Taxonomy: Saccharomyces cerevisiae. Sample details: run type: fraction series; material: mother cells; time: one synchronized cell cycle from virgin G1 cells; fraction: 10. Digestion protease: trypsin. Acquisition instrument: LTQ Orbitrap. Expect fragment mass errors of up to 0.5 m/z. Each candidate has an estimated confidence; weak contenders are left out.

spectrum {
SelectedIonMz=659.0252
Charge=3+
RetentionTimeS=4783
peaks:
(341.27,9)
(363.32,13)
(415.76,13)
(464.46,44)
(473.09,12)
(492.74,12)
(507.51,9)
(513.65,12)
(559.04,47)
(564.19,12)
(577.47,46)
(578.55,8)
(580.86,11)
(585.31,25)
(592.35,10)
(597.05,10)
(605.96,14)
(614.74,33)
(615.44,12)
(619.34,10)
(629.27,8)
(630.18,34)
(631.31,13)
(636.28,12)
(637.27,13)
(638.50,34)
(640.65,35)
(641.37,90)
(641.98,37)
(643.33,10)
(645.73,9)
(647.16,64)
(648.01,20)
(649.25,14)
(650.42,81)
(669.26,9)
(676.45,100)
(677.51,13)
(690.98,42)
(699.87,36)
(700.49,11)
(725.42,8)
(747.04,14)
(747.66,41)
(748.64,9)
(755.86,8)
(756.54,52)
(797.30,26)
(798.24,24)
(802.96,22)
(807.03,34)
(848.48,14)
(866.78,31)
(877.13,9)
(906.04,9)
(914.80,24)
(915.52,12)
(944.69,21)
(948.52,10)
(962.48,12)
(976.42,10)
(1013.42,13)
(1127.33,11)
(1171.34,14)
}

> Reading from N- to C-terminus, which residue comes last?
Lysine, K.

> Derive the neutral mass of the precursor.
The m/z less the proton mass (1.00728), all multiplied by 3, is 1974.054 Da.

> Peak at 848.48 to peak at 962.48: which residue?
Gap of 114.00 observed, consistent with residue mass 114.04 for asparagine (N).

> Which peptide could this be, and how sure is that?
  K(+6.02)YETDC(+57.02)PLNTAVITPLK(+6.02): 99%

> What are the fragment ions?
[(363.32, "y3"), (464.46, "y4"), (507.51, "b8 2+"), (564.19, "b9 2+"), (577.47, "y5"), (578.55, "y5 isotope"), (605.96, "b10-H2O 2+"), (614.74, "b10 2+"), (641.37, "b11-H2O 2+"), (643.33, "b5"), (650.42, "b11 2+"), (676.45, "y6"), (677.51, "y6 isotope"), (690.98, "b12-H2O 2+"), (699.87, "b12 2+"), (747.66, "y7"), (748.64, "y7 isotope"), (756.54, "b13 2+"), (807.03, "b14 2+"), (848.48, "y8"), (962.48, "y9"), (1013.42, "b8")]

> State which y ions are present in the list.
y3, y4, y5, y6, y7, y8 and y9.

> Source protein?
Eukaryotic translation initiation factor 3 subunit I (TIF34, P40217), residues 233 to 249.

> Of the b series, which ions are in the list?
b5, b8, b9, b10, b11, b12, b13 and b14.

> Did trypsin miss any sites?
None.